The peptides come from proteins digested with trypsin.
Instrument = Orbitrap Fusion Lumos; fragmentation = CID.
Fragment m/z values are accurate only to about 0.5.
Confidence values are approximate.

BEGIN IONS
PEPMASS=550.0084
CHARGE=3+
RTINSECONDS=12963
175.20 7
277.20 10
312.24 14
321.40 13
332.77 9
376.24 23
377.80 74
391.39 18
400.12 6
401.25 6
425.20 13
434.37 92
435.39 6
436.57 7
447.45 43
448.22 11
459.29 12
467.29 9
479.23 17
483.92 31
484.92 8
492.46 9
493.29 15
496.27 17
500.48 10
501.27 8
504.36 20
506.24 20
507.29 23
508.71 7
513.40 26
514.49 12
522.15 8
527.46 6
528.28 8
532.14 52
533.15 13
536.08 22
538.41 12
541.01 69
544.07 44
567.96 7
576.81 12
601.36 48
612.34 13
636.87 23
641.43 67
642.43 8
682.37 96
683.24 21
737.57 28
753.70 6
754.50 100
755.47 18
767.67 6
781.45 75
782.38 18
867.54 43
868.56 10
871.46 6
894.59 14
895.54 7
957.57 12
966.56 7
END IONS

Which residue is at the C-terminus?
Arginine, R.

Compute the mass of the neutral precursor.
Applying (m/z − 1.00728) × 3 yields 1647.003 Da.

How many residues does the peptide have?
It has 13 residues.

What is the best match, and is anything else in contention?
[+229.1629]-AVLQLLVEGALHR
Confidence: 99%

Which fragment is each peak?
| m/z | ion |
|---|---|
| 754.50 | b5 |
| 682.37 | y6 |
| 434.37 | b6(2+) |
| 781.45 | y7 |
| 377.80 | b5(2+) |
| 641.43 | b4 |
| 544.07 | parent-H2O(3+) |
| 867.54 | b6 |
| 483.92 | b7(2+) |
| 737.57 | b12(2+) or b5-NH3 |
| 513.40 | b3 |
| 683.24 | y6 13C |
| 504.36 | y9(2+) |
| 782.38 | y7 13C |
| 391.39 | y7(2+) |
| 755.47 | b5 13C |
| 496.27 | y4 |
| 312.24 | y2 |
| 894.59 | y8 |
| 321.40 | b4(2+) |
| 425.20 | y3 |
| 612.34 | b10(2+) |
| 514.49 | b3 13C |
| 576.81 | b9(2+) |
| 277.20 | y5(2+) |
| 868.56 | b6 13C |
| 332.77 | y6-H2O(2+) |
| 642.43 | b4 13C |
| 175.20 | y1 |
| 966.56 | b7 |
| 895.54 | y8 13C |
| 567.96 | b9-H2O(2+) |

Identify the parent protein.
Similar to RIKEN cDNA 1110055N21 (Predicted) (Ints5, A6HZX2), residues 687 to 699.

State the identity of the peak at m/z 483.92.
m/z 483.92 is due to b7(2+), that is, the first 7 residues (AVLQLLV), charge 2+.

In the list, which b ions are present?
b3, b4, b5, b6, b7, b9 and b10.